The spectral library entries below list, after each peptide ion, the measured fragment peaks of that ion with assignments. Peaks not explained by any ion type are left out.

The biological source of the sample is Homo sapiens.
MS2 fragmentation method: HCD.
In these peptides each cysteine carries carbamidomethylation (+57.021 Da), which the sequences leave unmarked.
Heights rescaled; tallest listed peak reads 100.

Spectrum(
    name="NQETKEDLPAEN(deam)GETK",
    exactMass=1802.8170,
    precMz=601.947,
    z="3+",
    mzs=[101.07,102.06,129.10,130.09,141.10,147.11,169.10,201.12,213.09,226.08,229.12,230.15,231.10,243.11,248.16,298.14,372.15,413.17,423.70,434.22,549.25,599.23,660.28,678.29,730.33,749.33,828.34,829.37,845.36,846.38,958.44],
    intensities=[6,23,69,5,30,21,29,9,5,20,6,10,19,44,36,17,14,11,80,32,46,13,19,49,5,54,21,5,29,100,13],
    ion=["imm(Q)","imm(E)","y1-18","y1-17","internal-PA-28","y1","internal-PA","internal-DL-28","internal-ET-18","b2-17","internal-DL","y2-18","internal-ET","b2","y2","internal-PAE","b3","internal-PAEN(deam)","y8^2+","y4","y5","internal-PAEN(deam)GE","y6-18","y6","b6","y7","b7-17","b15^2+","b7","y8","b8"]
)
Estimated probability: 0.99